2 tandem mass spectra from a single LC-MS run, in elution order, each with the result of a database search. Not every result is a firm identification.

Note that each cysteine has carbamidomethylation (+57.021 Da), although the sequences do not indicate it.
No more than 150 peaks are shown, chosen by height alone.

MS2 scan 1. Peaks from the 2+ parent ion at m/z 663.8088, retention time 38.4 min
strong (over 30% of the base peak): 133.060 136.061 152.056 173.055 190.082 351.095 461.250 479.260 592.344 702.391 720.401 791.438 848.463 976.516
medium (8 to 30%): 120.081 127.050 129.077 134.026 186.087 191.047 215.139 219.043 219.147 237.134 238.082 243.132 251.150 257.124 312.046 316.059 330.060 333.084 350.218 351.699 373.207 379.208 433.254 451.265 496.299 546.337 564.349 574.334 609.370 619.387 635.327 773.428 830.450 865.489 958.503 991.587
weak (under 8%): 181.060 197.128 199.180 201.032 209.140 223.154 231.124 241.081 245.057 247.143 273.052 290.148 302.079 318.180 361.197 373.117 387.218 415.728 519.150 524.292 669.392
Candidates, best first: not identified

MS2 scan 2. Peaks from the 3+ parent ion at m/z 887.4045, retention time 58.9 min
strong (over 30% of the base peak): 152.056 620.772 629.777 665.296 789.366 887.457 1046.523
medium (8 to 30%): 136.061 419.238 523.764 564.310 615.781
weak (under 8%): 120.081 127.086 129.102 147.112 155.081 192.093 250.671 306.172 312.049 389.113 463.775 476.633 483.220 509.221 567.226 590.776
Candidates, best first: none found

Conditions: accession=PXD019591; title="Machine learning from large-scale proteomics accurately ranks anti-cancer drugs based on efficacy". Organism: Homo sapiens. Digestion enzyme: trypsin. These spectra were measured on Q Exactive Plus.